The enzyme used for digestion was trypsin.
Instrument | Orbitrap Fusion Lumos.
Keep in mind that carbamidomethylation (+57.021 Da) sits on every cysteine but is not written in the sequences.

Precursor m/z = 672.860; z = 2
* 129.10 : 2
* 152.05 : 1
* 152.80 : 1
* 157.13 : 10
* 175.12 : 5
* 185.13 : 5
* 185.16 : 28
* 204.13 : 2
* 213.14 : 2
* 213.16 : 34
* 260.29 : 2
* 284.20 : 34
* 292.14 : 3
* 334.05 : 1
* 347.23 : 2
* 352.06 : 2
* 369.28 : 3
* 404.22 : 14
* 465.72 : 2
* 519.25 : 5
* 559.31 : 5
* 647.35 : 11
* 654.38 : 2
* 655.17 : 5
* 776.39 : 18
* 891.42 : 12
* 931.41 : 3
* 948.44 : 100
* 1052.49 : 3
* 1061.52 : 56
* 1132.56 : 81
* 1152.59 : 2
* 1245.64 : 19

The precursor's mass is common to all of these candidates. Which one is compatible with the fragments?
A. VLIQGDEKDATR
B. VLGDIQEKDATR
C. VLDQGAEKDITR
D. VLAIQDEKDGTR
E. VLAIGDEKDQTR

E; VLAIGDEKDQTR. A count of matched b and y ions gives 5 for A, 4 for B, 4 for C, 7 for D and 12 for E.

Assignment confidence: 0.99
Matched peaks:
157.13 int. LA-CO
175.12 y1
185.13 int. LA
185.16 a2
213.16 b2
284.20 b3
404.22 y3
519.25 y4
647.35 y5
776.39 y6
891.42 y7
931.41 y8-NH3
948.44 y8
1061.52 y9
1132.56 y10
1152.59 b11-H2O
1245.64 y11